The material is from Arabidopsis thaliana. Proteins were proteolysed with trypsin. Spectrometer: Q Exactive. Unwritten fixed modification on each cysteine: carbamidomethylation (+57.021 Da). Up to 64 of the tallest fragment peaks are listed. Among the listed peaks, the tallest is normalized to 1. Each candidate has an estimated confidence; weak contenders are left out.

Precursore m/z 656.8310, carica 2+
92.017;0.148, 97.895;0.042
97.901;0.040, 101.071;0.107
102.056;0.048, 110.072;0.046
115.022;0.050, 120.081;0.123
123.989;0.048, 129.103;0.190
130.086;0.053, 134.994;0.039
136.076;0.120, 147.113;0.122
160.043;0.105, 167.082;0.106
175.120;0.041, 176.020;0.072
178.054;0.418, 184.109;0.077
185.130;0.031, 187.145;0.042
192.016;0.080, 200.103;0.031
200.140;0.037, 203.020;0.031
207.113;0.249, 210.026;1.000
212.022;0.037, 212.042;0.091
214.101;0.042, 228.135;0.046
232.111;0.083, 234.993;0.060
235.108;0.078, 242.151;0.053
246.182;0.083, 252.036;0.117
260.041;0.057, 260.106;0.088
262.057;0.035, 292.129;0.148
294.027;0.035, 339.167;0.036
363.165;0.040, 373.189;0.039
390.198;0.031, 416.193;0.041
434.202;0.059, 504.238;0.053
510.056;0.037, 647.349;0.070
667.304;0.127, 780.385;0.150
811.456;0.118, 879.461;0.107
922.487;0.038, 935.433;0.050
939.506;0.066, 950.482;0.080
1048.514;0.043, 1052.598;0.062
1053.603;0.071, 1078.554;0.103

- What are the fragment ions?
  102.056 imm(E) | 120.081 imm(F) | 129.103 y1-H2O | 130.086 y1-NH3 | 136.076 imm(Y) | 147.113 y1 | 200.103 internal GAA | 207.113 a2 | 235.108 b2 | 242.151 internal AAV | 292.129 b3 | 363.165 b4 | 390.198 y3 | 416.193 b5-H2O | 434.202 b5 | 504.238 y4 | 667.304 y5 | 780.385 y6 | 879.461 y7 | 950.482 y8 | 1078.554 y10

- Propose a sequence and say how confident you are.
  {"SFGAAVIYNNEK": "99%"}

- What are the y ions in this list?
  y1, y3, y4, y5, y6, y7, y8 and y10.